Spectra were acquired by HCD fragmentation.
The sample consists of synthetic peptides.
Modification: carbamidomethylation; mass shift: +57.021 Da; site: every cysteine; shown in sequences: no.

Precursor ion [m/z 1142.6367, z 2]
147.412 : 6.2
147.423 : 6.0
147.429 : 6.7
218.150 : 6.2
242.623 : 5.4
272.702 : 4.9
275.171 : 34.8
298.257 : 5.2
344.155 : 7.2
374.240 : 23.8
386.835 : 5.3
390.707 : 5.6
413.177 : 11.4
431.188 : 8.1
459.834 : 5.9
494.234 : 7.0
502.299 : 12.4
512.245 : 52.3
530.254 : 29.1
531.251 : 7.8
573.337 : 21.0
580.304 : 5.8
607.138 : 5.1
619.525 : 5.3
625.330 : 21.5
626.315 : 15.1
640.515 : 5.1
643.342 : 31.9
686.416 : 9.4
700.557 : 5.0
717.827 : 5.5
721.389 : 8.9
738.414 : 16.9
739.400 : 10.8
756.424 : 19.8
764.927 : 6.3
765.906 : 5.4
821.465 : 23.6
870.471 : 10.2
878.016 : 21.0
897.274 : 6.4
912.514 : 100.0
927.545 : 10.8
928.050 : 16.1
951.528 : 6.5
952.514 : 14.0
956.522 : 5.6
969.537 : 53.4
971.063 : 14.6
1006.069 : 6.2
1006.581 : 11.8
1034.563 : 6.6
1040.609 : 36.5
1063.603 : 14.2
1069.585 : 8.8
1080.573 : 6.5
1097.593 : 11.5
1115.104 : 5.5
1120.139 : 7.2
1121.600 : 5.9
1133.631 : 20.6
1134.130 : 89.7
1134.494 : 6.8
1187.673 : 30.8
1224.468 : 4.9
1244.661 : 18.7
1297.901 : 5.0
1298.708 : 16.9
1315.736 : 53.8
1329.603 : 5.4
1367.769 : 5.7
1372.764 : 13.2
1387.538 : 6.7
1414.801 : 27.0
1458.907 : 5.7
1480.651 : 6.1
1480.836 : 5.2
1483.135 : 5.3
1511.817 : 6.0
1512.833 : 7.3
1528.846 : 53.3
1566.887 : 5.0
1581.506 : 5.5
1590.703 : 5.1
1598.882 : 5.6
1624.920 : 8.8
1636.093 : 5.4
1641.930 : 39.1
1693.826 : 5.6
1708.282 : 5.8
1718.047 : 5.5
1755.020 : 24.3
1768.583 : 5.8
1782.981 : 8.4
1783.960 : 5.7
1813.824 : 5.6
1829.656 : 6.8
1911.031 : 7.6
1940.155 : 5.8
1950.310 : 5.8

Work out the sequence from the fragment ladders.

The precursor, m/z 1142.6367 with charge state 2+, has neutral mass 2283.259 Da.

y series, read from the C-terminus, beginning at water plus a proton (19.018):
y2 218.150: +199.132 = a gap (could be A + K, in either order)
y3 275.171: +57.021 = G
y4 374.240: +99.069 = V
y5 502.299: +128.059 = Q
y6 573.337: +71.038 = A
y7 686.416: +113.079 = L/I
y9 912.514: +226.098 = a gap (could be E + P, in either order)
y10 1040.609: +128.095 = K
y11 1187.673: +147.064 = F
y12 1315.736: +128.063 = Q
y13 1414.801: +99.065 = V
y14 1528.846: +114.045 = N
y15 1641.930: +113.084 = L/I
y16 1755.020: +113.090 = L/I
From the final y ion to the full peptide (MH+): 529.25 = an open gap

Beginning at a proton (1.007), read the b ions from the N-terminus:
b? 344.155: +343.148 = an open gap
b? 431.188: +87.033 = S
b? 530.254: +99.066 = V
b? 643.342: +113.088 = L/I
b? 756.424: +113.082 = L/I
b? 870.471: +114.047 = N
b? 969.537: +99.066 = V
b? 1097.593: +128.056 = Q
b? 1244.661: +147.068 = F
b? 1372.764: +128.103 = K
b? 1782.981: +410.217 = an open gap
b? 1911.031: +128.050 = Q

Together the steps give [343.148 Da]SVLLNVQFK[226.098 Da]LAQVG[199.132 Da], with each open stretch written as its mass. L is written for L/I.

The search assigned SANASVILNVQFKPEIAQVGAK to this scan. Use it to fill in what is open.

Gap 343.148 -> SANA (343.149)
Gap 226.098 -> PE (226.095)
Gap 199.132 -> AK (199.132)
Its calculated mass is 2283.259 Da, and the precursor gives 2283.259.

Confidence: firm
Ion assignments: y9 912.514, precursor-17^2+ 1134.130, y12 1315.736, b10 969.537, y14 1528.846, b6-18 512.245, y15 1641.930, y10 1040.609, y3 275.171, b7 643.342, y11 1187.673, b6 530.254, y13 1414.801, y16 1755.020, y4 374.240, y15^2+ 821.465, b7-18 625.330, y16^2+ 878.016, y6 573.337, precursor-18^2+ 1133.631, b8 756.424, b12 1244.661, y12-17 1298.708, b8-18 738.414, y17^2+ M+1 928.050, b7-17 626.315, y18^2+ 971.063, y20^2+ 1063.603, b10-17 952.514, b13 1372.764, y5 502.299, y19^2+ 1006.581, b11 1097.593, b5-18 413.177, y17^2+ 927.545, b8-17 739.400, b9 870.471, y7 686.416, b21^2+ 1069.585, y15-17 1624.920, b17 1782.981, b5 431.188, b18 1911.031, y14-17 M+1 1512.833, b4 344.155, b10-18 951.528, b11-17 1080.573, y14^2+ 764.927, y2 218.150, y14-17 1511.817